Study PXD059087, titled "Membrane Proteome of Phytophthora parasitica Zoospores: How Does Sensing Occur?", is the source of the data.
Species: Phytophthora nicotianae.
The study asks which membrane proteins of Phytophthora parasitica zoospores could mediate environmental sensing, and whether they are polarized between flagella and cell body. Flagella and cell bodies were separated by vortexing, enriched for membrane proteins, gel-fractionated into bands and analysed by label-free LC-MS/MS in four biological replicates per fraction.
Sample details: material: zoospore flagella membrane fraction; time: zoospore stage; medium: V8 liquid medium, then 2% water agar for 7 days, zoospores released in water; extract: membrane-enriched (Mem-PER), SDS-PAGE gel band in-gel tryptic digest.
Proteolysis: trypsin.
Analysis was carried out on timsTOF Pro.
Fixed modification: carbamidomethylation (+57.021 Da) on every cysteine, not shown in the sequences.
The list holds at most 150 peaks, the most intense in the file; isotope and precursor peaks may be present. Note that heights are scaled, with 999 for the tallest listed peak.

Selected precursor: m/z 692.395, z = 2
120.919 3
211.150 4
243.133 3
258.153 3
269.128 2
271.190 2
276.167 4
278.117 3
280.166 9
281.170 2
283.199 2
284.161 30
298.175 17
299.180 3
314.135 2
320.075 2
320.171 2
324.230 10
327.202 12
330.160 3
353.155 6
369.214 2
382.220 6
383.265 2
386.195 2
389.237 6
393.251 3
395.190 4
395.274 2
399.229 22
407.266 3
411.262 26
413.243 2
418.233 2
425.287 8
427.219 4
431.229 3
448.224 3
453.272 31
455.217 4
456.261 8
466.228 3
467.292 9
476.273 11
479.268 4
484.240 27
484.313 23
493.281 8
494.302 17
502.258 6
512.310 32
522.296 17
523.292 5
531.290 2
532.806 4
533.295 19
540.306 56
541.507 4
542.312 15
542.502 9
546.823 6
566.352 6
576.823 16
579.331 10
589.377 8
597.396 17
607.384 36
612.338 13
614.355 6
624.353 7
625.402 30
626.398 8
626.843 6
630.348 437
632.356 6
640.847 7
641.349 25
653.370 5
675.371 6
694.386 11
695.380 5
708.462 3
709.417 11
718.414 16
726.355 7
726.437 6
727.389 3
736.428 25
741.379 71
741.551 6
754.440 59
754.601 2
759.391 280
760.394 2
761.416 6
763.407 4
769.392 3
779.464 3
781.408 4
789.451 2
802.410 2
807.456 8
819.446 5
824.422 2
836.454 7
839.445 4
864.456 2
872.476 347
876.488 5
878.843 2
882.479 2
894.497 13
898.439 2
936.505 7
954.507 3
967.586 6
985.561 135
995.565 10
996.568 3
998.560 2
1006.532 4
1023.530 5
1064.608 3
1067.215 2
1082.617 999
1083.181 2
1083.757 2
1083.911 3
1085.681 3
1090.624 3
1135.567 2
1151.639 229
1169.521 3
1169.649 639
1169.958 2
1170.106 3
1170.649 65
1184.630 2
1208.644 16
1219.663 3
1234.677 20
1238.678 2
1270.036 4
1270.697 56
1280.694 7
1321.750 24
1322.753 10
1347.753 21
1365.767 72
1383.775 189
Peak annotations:
ion	m/z
y(3)+	389.237
y(4)+	476.273
y(5)+	533.295
y(6)+	630.348
y(7)+	759.391
y(8)+	872.476
y(9)+	985.561
y(9)++	493.281
y(10)+	1082.617
y(11)+	1169.649
y(12)+	1270.697
b(4)+	399.229
b(5)+	512.310
b(7)+	754.440
y(6)-H2O+	612.338
y(7)-H2O+	741.379
y(10)-H2O+	1064.608
y(10)-H2O++	532.806
y(11)-H2O+	1151.639
y(12)-H2O++	626.843
b(3)-H2O+	284.161
b(5)-H2O+	494.302
b(6)-H2O+	607.384
b(7)-H2O+	736.428
b(11)-H2O+	1090.624
b(12)-H2O+	1219.663
a(5)+	484.313
p+	1383.775
internal LE	243.133
internal SPL-H2O	280.166
internal SPL	298.175
internal PLL	324.230
internal SPLL	411.262
internal PLLE	453.272
internal PGSIE	484.240
internal SPL-H2O isotope	281.170
internal SPL isotope	299.180
y(7)+ isotope	760.394
y(11)+ isotope	1170.649
Peptide call: LTSPLLEPGSIEK
P(correct): 99%
Modified residues: none | Elemental formula: C62H106N14O21 | Theoretical neutral mass: 1382.7657 Da | Intensity explained: 83% | From protein: Proteasome subunit alpha type (AM587_10011840, W2G0V2) | Stretches of unproven order: I11-K13